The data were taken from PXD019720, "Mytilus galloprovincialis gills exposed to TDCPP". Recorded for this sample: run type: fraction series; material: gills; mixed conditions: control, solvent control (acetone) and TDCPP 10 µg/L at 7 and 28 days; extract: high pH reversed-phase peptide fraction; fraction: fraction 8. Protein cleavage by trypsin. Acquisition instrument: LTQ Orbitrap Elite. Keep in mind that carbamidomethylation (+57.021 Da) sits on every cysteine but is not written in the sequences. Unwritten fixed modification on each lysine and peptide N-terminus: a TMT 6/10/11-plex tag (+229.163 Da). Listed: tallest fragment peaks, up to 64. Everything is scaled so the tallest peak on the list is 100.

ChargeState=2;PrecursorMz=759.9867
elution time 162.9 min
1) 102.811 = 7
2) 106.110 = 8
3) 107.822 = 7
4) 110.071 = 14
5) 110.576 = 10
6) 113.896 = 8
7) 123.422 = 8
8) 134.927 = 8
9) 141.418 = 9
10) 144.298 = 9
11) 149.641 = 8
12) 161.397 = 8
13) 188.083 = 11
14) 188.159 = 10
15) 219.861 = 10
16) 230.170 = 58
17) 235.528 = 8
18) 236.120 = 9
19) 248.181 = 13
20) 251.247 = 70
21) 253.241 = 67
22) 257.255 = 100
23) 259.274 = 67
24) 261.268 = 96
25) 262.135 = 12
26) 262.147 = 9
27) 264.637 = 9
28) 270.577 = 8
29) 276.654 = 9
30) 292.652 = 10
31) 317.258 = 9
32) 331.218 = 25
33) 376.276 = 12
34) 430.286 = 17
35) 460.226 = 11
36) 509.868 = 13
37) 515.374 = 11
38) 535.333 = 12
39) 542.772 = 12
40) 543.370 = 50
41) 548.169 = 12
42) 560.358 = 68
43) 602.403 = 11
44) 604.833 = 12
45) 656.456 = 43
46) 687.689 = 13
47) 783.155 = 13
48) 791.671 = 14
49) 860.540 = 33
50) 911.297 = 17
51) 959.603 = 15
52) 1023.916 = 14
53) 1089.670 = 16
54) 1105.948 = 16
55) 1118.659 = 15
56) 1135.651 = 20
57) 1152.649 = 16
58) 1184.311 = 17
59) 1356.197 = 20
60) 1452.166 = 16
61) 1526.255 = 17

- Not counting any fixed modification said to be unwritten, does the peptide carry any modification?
  No, there is none to report.

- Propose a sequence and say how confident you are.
  1. TVLIFGVPSK (0.99)

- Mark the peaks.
  376.276 → y(1)
560.358 → y(3)
1089.670 → y(8)
331.218 → b(1)
430.286 → b(2)
543.370 → b(3)
656.456 → b(4)
860.540 → b(6)
959.603 → b(7)
515.374 → a(3)
230.170 → whole tag

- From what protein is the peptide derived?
  Delta-aminolevulinic acid dehydratase (MGAL_10B065592, A0A8B6CCB2), residues 75 to 84.

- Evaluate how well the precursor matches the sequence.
  Against the calculated m/z of 759.9866, the error is +0.1 ppm.